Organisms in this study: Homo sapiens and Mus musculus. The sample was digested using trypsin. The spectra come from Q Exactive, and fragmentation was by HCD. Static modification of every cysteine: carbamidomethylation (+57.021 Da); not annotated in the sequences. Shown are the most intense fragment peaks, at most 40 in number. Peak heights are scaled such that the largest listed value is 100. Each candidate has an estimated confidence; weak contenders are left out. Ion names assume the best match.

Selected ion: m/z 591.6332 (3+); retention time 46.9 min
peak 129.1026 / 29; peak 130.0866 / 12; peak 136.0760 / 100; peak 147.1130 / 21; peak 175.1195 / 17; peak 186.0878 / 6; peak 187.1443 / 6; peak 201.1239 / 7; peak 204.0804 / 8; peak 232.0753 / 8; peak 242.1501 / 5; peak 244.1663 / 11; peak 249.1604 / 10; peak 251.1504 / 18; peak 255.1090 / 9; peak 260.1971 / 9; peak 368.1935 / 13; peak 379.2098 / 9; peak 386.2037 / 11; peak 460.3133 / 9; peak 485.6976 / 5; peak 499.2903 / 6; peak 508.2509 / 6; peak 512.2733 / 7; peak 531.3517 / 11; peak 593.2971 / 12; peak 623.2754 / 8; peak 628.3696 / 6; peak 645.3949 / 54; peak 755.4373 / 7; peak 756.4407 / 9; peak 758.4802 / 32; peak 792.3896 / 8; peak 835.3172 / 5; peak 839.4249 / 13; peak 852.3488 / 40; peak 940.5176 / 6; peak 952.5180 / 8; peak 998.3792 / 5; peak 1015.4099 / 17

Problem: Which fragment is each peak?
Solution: {"136.0760": "immonium Y", "645.3949": "y6", "852.3488": "b7", "758.4802": "y7", "129.1026": "y1-H2O", "147.1130": "y1", "251.1504": "b2", "1015.4099": "b8", "130.0866": "y1-NH3", "531.3517": "y5", "386.2037": "int. INAS", "379.2098": "b3", "460.3133": "y4", "260.1971": "y2", "623.2754": "b5", "201.1239": "int. SL", "187.1443": "y3^2+", "628.3696": "y6-NH3", "186.0878": "int. NA", "508.2509": "b4", "835.3172": "b7-NH3", "998.3792": "b8-NH3"}

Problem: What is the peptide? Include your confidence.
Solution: LHQEDNDYINASLIK 0.99